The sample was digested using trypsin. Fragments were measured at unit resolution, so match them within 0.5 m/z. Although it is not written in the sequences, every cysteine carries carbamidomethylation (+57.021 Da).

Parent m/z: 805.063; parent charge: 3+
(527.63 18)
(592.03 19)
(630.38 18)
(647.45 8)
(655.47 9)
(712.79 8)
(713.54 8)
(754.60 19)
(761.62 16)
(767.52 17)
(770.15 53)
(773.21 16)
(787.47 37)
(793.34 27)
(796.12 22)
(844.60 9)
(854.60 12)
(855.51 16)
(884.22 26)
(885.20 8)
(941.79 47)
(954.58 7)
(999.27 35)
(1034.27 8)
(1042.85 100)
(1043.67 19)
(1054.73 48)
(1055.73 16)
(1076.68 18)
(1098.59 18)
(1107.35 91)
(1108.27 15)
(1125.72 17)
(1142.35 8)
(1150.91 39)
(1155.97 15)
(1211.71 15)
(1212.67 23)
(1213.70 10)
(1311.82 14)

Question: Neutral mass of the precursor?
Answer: Result 2412.167 Da; calc: (m/z − 1.00728) × 3.

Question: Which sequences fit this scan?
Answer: LSESDDEVNNQKPLTLPEEQK (99%)

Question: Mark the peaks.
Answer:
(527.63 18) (?)
(592.03 19) (y10^2)
(630.38 18) (y5)
(647.45 8) (?)
(655.47 9) (?)
(712.79 8) (y12^2)
(713.54 8) (?)
(754.60 19) (?)
(761.62 16) (?)
(767.52 17) (y20^3)
(770.15 53) (y13^2)
(773.21 16) (?)
(787.47 37) (?)
(793.34 27) (?)
(796.12 22) (?)
(844.60 9) (y7)
(854.60 12) (?)
(855.51 16) (?)
(884.22 26) (y15^2)
(885.20 8) (?)
(941.79 47) (y16^2)
(954.58 7) (?)
(999.27 35) (y17^2)
(1034.27 8) (?)
(1042.85 100) (y18^2)
(1043.67 19) (?)
(1054.73 48) (y9)
(1055.73 16) (y9 iso1)
(1076.68 18) (?)
(1098.59 18) (?)
(1107.35 91) (y19^2)
(1108.27 15) (?)
(1125.72 17) (?)
(1142.35 8) (?)
(1150.91 39) (y20^2)
(1155.97 15) (?)
(1211.71 15) (?)
(1212.67 23) (?)
(1213.70 10) (?)
(1311.82 14) (?)

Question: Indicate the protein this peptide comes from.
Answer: Serine protease HtrA-like (SAV1023, Q99V70), residues 223 to 243.

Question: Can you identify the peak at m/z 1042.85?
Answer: At m/z 1042.85 the ion is y18^2, which denotes the last 18 residues (SDDEVNNQKPLTLPEEQK), charge 2+.

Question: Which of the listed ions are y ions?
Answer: y5, y7, y9, y10, y12, y13, y15, y16, y17, y18, y19 and y20.